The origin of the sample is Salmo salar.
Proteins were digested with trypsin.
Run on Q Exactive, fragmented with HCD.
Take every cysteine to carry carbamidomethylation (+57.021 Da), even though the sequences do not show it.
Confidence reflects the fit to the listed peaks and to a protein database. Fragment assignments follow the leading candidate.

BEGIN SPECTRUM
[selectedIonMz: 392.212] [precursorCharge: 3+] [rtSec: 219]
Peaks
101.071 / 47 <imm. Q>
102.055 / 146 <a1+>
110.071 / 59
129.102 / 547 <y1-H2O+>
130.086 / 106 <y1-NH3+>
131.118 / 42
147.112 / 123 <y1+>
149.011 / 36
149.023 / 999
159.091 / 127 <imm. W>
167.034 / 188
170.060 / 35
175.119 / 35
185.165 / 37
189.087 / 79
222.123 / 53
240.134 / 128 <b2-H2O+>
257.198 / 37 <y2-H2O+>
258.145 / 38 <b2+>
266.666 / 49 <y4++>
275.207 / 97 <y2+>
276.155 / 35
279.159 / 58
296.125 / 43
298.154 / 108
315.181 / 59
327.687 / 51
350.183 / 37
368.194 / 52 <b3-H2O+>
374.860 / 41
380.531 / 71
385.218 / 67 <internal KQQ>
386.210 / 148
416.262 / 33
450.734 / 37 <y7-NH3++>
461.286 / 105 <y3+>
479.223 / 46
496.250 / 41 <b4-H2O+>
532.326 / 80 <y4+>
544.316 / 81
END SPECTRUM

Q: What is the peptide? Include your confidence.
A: EKQQEAWKK
Certainty: 0.99

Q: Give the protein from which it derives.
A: Leucine-rich repeat-containing protein DDB_G0290503 isoform X1 (LOC106569441, A0ABM3CUI0), residues 371 to 379.

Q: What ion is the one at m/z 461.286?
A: mz=461.286; ion=y3+; description=the last 3 residues (WKK), charge 1+